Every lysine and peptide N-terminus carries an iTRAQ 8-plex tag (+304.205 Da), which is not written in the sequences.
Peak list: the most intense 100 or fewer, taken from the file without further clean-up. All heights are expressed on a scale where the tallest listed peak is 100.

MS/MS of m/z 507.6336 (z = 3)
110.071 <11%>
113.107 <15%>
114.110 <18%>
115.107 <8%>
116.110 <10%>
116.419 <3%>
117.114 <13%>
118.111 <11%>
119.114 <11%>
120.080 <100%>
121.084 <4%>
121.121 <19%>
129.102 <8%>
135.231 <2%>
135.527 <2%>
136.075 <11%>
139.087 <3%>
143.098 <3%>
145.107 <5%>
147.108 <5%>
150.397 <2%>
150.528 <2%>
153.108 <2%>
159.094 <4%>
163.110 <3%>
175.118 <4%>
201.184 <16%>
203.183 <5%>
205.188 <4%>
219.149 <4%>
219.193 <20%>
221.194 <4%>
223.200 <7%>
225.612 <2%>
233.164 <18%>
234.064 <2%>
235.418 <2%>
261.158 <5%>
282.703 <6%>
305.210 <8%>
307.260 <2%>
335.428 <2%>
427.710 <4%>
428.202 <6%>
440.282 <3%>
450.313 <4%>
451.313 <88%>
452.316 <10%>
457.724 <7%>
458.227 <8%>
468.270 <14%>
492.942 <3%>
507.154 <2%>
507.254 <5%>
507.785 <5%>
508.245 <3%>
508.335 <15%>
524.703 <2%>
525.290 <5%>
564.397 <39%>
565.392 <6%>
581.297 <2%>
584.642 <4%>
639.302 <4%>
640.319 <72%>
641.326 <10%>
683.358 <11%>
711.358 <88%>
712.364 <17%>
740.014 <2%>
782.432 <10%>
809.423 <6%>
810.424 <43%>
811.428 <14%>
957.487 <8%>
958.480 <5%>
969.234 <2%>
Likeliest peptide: YGDAVFLK, probability 0.99
Modified residues: only the fixed ones
Chemical formula: C58[13C]14H113N15[15N]2O18
Mass error: -4.6 ppm
Explained intensity: 64%
Cleavages seen: 7 of 7
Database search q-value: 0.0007
Protein's organism: Phaeodactylum tricornutum
Peak annotations: 113.107 tag reporter, 114.110 tag reporter, 115.107 tag reporter, 116.110 tag reporter, 117.114 tag reporter, 118.111 tag reporter, 119.114 tag reporter, 121.121 tag reporter, 136.075 Y immonium, 233.164 internal-FL-CO, 261.158 internal-FL, 282.703 y(2)++, 305.210 cleaved tag, 440.282 a(1), 451.313 y(1), 452.316 y(1) isotope, 468.270 b(1), 525.290 b(2), 564.397 y(2), 640.319 b(3), 641.326 b(3) isotope, 683.358 a(4), 711.358 b(4), 712.364 b(4) isotope, 782.432 a(5), 810.424 b(5), 811.428 b(5) isotope, 957.487 b(6)

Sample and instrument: The sample originates from Phaeodactylum tricornutum. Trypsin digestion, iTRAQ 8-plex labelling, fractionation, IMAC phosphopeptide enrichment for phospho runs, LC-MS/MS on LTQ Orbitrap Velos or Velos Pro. The sample: material: cells. Peptides were produced with trypsin as the protease. Instrument used: LTQ Orbitrap Velos.